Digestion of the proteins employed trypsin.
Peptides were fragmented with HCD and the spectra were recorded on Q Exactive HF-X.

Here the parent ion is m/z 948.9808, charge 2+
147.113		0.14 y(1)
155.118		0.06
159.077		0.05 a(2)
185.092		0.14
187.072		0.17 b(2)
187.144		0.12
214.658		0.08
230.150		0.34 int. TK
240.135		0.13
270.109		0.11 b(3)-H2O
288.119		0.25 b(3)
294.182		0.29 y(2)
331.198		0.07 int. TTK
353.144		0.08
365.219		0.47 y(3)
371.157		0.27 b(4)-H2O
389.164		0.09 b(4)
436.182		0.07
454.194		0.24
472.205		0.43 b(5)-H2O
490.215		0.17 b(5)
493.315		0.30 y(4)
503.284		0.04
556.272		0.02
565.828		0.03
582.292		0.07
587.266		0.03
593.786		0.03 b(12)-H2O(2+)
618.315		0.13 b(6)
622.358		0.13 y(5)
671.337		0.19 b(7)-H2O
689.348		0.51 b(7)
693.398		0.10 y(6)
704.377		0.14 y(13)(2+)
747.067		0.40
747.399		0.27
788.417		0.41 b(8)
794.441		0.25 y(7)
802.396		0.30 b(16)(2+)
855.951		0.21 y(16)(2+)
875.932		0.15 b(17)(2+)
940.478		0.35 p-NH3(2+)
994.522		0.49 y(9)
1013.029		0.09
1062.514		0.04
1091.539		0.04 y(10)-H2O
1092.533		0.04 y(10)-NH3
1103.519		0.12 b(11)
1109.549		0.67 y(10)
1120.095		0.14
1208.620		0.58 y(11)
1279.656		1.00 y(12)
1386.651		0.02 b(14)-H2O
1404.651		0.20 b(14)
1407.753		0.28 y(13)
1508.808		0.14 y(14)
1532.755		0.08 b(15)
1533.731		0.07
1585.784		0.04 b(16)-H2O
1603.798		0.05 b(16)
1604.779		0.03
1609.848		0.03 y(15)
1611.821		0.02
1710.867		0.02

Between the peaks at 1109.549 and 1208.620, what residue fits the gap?
A residue mass of 99.068, that of valine (V), matches the observed gap of 99.071.

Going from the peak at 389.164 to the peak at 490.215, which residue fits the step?
gap=101.051; residue=threonine (T); residue mass=101.048

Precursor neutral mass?
The value is 1895.947 Da, the product of (m/z − 1.00728) and 2.

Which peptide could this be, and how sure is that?
1. GETTTKAVDAETAEKAFK (99%)